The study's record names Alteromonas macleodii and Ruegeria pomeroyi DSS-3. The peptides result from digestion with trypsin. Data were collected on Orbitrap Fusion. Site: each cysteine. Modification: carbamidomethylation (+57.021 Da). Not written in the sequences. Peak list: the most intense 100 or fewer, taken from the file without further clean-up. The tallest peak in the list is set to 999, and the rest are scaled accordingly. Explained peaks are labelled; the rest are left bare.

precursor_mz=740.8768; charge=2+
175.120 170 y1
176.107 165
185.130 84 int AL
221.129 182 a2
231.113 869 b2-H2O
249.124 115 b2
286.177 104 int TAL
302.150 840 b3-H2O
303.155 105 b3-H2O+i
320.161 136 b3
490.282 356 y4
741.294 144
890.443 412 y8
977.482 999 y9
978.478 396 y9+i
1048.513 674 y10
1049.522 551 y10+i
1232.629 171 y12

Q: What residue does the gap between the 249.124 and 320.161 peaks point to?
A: The gap amounts to 71.037; the matching residue is alanine (A) at residue mass 71.037.

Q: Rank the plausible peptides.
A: FTALASGEVDMLAR - 0.99

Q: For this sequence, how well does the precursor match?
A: m/z (calc) = 740.8769; error = -0.1 ppm.